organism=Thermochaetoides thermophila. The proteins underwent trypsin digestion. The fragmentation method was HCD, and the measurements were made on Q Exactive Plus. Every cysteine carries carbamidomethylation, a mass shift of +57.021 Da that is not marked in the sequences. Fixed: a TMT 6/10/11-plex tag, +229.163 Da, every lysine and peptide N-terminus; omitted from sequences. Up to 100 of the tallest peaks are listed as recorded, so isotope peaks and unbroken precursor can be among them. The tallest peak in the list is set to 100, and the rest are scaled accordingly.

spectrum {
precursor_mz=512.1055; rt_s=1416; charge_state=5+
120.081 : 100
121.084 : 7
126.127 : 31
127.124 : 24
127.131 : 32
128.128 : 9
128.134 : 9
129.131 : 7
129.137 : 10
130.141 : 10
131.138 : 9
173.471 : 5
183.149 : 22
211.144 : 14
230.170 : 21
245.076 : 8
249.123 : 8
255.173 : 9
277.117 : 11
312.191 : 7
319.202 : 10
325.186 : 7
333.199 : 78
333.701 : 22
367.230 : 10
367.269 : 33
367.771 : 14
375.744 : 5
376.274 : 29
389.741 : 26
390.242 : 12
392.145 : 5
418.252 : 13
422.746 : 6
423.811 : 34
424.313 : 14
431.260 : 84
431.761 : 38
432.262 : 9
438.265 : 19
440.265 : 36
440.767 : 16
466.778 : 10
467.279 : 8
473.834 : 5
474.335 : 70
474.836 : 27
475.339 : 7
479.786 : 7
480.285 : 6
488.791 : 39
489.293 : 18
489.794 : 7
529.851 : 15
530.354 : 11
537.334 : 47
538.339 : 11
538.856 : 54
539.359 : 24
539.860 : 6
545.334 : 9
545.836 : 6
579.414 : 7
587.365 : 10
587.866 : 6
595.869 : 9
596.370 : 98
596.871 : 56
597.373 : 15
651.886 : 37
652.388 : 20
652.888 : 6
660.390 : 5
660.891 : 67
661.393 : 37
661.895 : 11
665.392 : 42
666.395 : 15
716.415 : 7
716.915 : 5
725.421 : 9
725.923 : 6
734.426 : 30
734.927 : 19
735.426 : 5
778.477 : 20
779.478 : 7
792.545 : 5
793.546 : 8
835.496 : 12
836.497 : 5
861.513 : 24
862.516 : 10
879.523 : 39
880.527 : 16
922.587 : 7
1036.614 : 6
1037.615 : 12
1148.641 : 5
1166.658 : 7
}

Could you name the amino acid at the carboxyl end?
K = lysine.

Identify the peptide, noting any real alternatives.
1. HAVQLTPLFEDETIKK (0.99)

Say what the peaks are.
120.081 immonium F | 121.084 immonium F isotope | 126.127 reporter ion | 127.124 reporter ion | 127.131 reporter ion | 128.128 reporter ion | 128.134 reporter ion | 129.131 reporter ion | 129.137 reporter ion | 130.141 reporter ion | 131.138 reporter ion | 183.149 internal PL-CO | 211.144 internal PL | 230.170 whole tag | 245.076 internal ED | 249.123 internal FE-CO | 277.117 internal FE | 312.191 internal LTP | 333.199 b_4(2+) | 333.701 b_4(2+) isotope | 367.230 b_1 | 367.269 y_2(2+) | 367.771 y_2(2+) isotope | 376.274 y_1 | 389.741 b_5(2+) | 390.242 b_5(2+) isotope | 392.145 internal FED | 423.811 y_3(2+) | 424.313 y_3(2+) isotope | 431.260 b_6-H2O(2+) | 431.761 b_6-H2O(2+) isotope | 432.262 b_6-H2O(2+) 2nd isotope | 438.265 b_2 | 440.265 b_6(2+) | 440.767 b_6(2+) isotope | 474.335 y_4(2+) | 474.836 y_4(2+) isotope | 475.339 y_4(2+) 2nd isotope | 479.786 b_7-H2O(2+) | 480.285 b_7-H2O(2+) isotope | 488.791 b_7(2+) | 489.293 b_7(2+) isotope | 489.794 b_7(2+) 2nd isotope | 529.851 y_5-H2O(2+) | 530.354 y_5-H2O(2+) isotope | 537.334 b_3 | 538.339 b_3 isotope | 538.856 y_5(2+) | 539.359 y_5(2+) isotope | 539.860 y_5(2+) 2nd isotope | 545.334 b_8(2+) | 545.836 b_8(2+) isotope | 587.365 y_6-H2O(2+) | 587.866 y_6-H2O(2+) isotope | 596.370 y_6(2+) | 596.871 y_6(2+) isotope | 597.373 y_6(2+) 2nd isotope | 651.886 y_7-H2O(2+) | 652.388 y_7-H2O(2+) isotope | 652.888 y_7-H2O(2+) 2nd isotope | 660.891 y_7(2+) | 661.393 y_7(2+) isotope | 661.895 y_7(2+) 2nd isotope | 665.392 b_4 | 666.395 b_4 isotope | 725.421 y_8-H2O(2+) | 725.923 y_8-H2O(2+) isotope | 734.426 y_8(2+) | 734.927 y_8(2+) isotope | 735.426 y_8(2+) 2nd isotope | 778.477 b_5 | 779.478 b_5 isotope | 861.513 b_6-H2O | 862.516 b_6-H2O isotope | 879.523 b_6 | 880.527 b_6 isotope